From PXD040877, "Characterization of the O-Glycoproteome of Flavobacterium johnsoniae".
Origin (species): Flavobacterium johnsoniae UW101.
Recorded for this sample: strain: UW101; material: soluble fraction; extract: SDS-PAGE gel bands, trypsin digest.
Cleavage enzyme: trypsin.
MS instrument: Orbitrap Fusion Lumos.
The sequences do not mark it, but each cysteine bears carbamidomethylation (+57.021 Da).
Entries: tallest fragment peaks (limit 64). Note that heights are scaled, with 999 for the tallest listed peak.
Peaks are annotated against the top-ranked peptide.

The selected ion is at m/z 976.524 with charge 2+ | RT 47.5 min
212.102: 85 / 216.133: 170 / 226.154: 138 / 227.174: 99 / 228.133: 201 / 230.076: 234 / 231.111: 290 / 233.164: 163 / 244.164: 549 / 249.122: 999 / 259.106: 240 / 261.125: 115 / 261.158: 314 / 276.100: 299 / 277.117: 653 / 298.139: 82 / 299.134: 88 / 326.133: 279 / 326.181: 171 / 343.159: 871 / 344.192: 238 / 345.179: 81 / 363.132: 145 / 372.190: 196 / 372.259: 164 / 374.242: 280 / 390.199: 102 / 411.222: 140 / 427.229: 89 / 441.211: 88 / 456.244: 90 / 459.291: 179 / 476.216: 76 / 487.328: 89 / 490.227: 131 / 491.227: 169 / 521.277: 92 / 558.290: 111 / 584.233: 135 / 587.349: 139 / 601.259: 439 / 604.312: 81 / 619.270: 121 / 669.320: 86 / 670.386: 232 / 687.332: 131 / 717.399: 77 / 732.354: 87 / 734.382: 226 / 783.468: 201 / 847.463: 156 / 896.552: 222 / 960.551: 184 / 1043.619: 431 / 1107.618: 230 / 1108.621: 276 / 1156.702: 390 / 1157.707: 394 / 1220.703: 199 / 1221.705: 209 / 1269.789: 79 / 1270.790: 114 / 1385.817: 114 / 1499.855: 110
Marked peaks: 244.16 -> y2 +PK | 372.26 -> y3 +K | 459.29 -> y4 +S | 587.35 -> y5 +Q | 734.38 -> y6 +M(ox) | 847.46 -> y7 +I | 960.55 -> y8 +L | 1107.62 -> y9 +F | 1220.70 -> y10 +L | 277.12 -> b2 +EF | 390.20 -> b3 +L | 619.27 -> b5 +ND | 732.35 -> b6 +I | 226.15 -> y2-18 | 670.39 -> y6-64 | 783.47 -> y7-64 | 896.55 -> y8-64 | 1043.62 -> y9-64 | 1156.70 -> y10-64 | 1269.79 -> y11-64 | 259.11 -> b2-18 | 372.19 -> b3-18 | 601.26 -> b5-18 | 249.12 -> a2 | 326.18 -> internal QSK-18 | 343.16 -> internal LND | 344.19 -> internal QSK | 363.13 -> internal M(ox)QS | 374.24 -> internal ILF | 456.24 -> internal LNDI | 476.22 -> internal IM(ox)QS | 487.33 -> internal ILFL | 490.23 -> internal FLND | 491.23 -> internal M(ox)QSK | 521.28 -> internal FLIM(ox) | 1108.62 -> y9 iso1 | 1157.71 -> y10-64 iso1 | 1221.71 -> y10 iso1 | 1270.79 -> y11-64 iso1
Call: EFLNDILFLIM(ox)QSKPK (99%)
Chemical formula: C91H146N20O25S | Monoisotopic mass: 1951.0489 Da | Matched intensity: 73% | Species: Flavobacterium johnsoniae | Residues the ladder does not order: E1-F2, N4-D5, P15-K16